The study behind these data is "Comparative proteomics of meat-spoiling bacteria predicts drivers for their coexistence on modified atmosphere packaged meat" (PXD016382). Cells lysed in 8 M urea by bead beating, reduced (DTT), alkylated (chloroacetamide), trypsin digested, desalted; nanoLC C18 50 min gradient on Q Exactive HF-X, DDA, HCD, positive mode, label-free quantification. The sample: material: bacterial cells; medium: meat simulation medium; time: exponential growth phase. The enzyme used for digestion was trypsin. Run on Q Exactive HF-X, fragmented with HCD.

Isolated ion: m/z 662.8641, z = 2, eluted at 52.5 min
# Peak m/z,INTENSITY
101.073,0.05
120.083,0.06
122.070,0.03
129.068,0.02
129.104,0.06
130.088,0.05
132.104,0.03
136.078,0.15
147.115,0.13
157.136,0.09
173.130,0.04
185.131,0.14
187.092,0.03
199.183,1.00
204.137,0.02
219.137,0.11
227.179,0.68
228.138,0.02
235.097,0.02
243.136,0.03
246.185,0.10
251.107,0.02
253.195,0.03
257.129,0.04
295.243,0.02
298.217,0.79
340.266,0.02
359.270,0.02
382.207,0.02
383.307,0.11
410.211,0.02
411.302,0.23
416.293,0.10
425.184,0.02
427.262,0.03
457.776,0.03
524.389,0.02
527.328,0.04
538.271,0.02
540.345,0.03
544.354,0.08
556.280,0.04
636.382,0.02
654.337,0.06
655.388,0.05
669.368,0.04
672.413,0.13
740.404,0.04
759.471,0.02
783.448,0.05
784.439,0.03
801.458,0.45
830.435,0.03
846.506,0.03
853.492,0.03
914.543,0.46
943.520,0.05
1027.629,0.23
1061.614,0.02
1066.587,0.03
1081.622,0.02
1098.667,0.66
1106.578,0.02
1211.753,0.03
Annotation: 132.104 is y1, 136.078 is Y immonium, 219.137 is y2, 382.207 is y3, 654.337 is prec-NH3^2, 830.435 is b8, 943.520 is b9, 1106.578 is b10
Matches:
- SKISGEEVLYSI [very likely, 90%]
Elemental formula: C59H97N13O21
Calculated monoisotopic mass: 1323.6922 Da
Intensity explained: 7%
Bond coverage: 4 of 11
Protein match: Anaerobic ribonucleoside-triphosphate reductase-activating protein (nrdG, A0A1D2LJR9)
Location: 172-183
Order not fixed by the main ion series: S1-V8
Another precursor seems to contribute: IIALIEQQGIVK, 2+, precursor 662.92. Ions: 147.115 is y1, 227.179 is b2, 246.185 is y2, 298.217 is b3, 359.270 is y3, 411.302 is b4, 416.293 is y4, 524.389 is b5, 544.354 is y5, 672.413 is y6, 801.458 is y7, 914.543 is y8, 1027.629 is y9, 1098.667 is y10, 1211.753 is y11